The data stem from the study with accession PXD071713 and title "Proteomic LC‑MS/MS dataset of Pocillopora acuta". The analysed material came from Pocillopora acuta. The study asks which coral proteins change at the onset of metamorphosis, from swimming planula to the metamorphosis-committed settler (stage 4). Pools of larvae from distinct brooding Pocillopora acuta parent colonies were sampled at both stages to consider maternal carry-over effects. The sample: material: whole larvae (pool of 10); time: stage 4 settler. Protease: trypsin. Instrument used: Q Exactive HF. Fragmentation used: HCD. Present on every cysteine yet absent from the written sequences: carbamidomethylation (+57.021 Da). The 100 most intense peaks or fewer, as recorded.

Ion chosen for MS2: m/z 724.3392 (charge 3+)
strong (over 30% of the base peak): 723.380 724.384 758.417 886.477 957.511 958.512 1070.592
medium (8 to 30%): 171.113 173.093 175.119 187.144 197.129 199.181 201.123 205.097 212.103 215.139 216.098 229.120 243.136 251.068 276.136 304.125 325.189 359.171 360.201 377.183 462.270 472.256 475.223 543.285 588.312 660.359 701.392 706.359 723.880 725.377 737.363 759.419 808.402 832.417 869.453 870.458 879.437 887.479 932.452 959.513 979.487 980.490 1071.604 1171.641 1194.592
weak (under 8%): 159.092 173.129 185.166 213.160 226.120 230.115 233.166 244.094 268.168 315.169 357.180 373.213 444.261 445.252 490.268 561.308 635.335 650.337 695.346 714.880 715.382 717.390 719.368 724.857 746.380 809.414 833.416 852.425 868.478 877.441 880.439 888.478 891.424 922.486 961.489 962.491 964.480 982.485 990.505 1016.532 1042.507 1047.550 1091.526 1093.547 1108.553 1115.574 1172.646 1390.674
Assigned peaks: 173.093 [b2], 175.119 [y1], 243.136 [y4-NH3^2], 268.168 [b3-H2O], 717.390 [y6], 832.417 [y7], 833.416 [y7 iso1], 961.489 [y8-H2O], 979.487 [y8]
Peptide: ATLTASMCLENFDSQVVER (90%)
Mass error: -3.5 ppm; Matched intensity: 6%; Bond coverage: 5 of 18; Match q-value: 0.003; Source protein: Actin-related protein 2/3 complex subunit 4 (pdam_00019777, A0A3M6T475); Order not shown by the fragments: A1-T2, L3-N11, S14-E18